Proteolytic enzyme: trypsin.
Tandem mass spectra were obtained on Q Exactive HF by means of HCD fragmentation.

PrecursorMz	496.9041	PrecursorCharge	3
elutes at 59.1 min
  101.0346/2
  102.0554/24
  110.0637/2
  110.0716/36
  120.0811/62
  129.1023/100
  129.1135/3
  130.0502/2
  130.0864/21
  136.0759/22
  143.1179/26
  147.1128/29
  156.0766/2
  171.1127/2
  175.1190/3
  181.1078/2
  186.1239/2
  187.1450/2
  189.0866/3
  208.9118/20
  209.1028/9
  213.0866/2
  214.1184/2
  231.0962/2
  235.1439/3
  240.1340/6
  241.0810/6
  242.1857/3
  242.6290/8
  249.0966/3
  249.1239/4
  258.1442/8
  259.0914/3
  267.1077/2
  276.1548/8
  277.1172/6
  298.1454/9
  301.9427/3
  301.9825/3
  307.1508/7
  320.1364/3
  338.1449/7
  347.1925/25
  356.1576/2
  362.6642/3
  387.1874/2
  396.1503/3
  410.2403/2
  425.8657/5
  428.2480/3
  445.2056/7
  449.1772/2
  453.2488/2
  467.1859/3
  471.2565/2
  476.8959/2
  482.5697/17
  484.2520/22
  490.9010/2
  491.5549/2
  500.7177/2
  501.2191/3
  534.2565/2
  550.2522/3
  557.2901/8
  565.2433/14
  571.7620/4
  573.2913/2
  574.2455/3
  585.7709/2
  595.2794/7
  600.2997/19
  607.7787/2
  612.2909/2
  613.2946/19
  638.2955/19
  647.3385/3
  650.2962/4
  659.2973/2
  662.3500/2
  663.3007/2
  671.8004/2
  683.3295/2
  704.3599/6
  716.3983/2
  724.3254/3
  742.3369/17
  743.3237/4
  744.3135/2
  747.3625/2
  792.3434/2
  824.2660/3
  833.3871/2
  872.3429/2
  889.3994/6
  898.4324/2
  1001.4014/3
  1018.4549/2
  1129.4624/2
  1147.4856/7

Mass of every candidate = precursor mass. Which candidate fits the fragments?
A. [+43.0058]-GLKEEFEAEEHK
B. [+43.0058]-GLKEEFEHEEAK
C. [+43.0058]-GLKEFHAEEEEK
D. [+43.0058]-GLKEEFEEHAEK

It's D: [+43.0058]-GLKEEFEEHAEK. A count of matched b and y ions gives 16 for A, 18 for B, 10 for C and 21 for D.

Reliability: good
Assignments: 101.0346 is b1+; 102.0554 is imm. E; 110.0716 is imm. H; 120.0811 is imm. F; 129.1023 is y1-H2O+; 130.0864 is y1-NH3+; 147.1128 is y1+; 181.1078 is HA-CO internal; 186.1239 is a2+; 209.1028 is HA internal; 214.1184 is b2+; 231.0962 is EE-CO internal; 241.0810 is EE-H2O internal; 242.1857 is LK internal; 242.6290 is y4++; 249.0966 is EH-H2O internal; 249.1239 is EF-CO internal; 258.1442 is y2-H2O+; 259.0914 is EE internal; 267.1077 is EH internal; 276.1548 is y2+; 277.1172 is EF internal; 298.1454 is y5-H2O++; 307.1508 is y5++; 320.1364 is EHA-H2O internal; 338.1449 is EHA internal; 347.1925 is y3+; 362.6642 is y6-H2O++; 387.1874 is KEE internal; 396.1503 is EEH internal; 425.8657 is y10+++; 445.2056 is y7++; 453.2488 is b4-H2O+; 467.1859 is EEHA internal; 471.2565 is b4+; 484.2520 is y4+; 490.9010 is precursor-H2O+++; 500.7177 is y8-H2O++; 501.2191 is y8-NH3++; 534.2565 is KEEF internal; 565.2433 is y9-H2O++; 571.7620 is b9++; 574.2455 is y9++; 595.2794 is y5-H2O+; 600.2997 is b5+; 613.2946 is y5+; 638.2955 is y10++; 671.8004 is b11++; 724.3254 is y6-H2O+; 742.3369 is y6+; 747.3625 is b6+; 889.3994 is y7+; 1018.4549 is y8+; 1147.4856 is y9+